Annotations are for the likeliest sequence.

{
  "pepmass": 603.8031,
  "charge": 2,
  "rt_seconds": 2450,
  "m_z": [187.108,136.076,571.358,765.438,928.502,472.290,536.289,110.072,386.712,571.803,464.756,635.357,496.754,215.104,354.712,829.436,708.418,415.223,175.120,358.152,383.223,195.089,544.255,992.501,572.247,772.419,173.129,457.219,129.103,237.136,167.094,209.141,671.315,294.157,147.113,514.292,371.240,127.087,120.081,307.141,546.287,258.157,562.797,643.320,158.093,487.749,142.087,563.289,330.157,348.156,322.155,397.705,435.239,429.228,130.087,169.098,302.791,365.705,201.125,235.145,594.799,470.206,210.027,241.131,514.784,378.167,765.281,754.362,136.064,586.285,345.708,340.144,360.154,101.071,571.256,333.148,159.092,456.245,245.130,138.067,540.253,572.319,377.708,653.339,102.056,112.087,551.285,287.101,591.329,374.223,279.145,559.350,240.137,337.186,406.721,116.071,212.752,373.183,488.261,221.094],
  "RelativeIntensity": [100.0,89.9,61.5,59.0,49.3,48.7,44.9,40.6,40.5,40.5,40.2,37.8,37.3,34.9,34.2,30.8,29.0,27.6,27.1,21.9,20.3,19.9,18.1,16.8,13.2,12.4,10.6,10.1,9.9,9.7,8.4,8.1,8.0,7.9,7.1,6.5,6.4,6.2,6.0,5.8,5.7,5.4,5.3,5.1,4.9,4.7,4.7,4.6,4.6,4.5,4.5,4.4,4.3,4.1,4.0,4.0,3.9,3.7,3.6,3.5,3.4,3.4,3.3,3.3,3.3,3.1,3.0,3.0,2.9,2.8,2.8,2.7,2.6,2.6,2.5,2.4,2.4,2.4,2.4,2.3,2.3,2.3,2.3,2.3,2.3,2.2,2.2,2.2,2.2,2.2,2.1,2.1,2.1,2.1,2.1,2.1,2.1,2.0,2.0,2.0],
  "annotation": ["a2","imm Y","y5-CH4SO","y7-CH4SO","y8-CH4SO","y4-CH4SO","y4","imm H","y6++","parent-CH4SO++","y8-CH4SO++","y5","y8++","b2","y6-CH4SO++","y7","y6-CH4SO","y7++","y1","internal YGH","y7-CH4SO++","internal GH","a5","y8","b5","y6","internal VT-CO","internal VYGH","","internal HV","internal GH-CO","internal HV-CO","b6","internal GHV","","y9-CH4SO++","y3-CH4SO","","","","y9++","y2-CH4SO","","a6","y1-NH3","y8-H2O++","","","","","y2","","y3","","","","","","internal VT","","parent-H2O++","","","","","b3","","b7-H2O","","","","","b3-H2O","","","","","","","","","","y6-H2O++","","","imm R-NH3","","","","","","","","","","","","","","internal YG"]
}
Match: DVYGHVTLM[+15.9949]R
Estimated confidence: 0.99
PTMs: oxidation on M9
Molecular formula: C52H83N15O16S
Intensity explained: 87%
Observed mass: 1205.592 Da
Residues the ladder does not order: none

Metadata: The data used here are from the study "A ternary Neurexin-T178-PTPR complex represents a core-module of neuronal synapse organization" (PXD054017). Species listed for the study: Mus musculus and Rattus norvegicus. The protease here was trypsin. Method used for fragmentation: HCD.